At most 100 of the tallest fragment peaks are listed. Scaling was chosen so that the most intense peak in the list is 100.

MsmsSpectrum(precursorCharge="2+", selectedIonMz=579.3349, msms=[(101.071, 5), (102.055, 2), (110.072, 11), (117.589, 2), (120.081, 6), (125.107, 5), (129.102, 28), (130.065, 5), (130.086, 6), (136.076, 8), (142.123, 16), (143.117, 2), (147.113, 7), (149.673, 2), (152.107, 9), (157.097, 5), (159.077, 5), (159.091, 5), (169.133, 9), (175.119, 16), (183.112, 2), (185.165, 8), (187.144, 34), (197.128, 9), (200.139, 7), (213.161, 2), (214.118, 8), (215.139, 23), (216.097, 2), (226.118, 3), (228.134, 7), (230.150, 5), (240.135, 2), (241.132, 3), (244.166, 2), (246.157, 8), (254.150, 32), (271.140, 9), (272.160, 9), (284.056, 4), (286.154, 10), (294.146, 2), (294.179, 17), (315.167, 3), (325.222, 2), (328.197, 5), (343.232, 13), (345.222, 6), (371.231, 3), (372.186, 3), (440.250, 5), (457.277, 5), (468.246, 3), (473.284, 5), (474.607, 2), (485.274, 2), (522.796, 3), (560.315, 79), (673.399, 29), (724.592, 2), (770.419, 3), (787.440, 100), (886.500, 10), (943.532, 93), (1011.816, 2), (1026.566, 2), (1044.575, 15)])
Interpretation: LTGVNISQVAR
Match probability: 99%
Also possible: none
Elemental formula: C49H88N16O16
Error: -1.0 ppm
Bond coverage: 10 of 10
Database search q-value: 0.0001
Protein match: Flotillin (flot1a, F1QEW4)
Location: 411-421
Species: Danio rerio
Order not shown by the fragments: none
Identified fragments:
imm. Q	101.071
int GV-CO	129.102
int GV	157.097
int TG	159.077
y1	175.119
a2	187.144
b2-H2O	197.128
int NI-CO	200.139
int VN	214.118
b2	215.139
int SQ	216.097
int NI	228.134
a3	244.166
y2	246.157
b3-H2O	254.150
int GVN	271.140
b3	272.160
int NIS	315.167
y3-NH3	328.197
a4	343.232
y3	345.222
b4	371.231
int TGVN	372.186
a5	457.277
b5-NH3	468.246
y4	473.284
b5	485.274
y10²⁺	522.796
y5	560.315
y6	673.399
y7-NH3	770.419
y7	787.440
y8	886.500
y9	943.532
y10-H2O	1026.566
y10	1044.575

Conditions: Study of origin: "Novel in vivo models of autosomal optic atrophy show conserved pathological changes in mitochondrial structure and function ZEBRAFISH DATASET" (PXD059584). Species sampled: Danio rerio. Experimental condition: material: larval heads. The digest was prepared with trypsin. Measured on Q Exactive. The software merged each recognised isotope cluster into one peak at charge 1.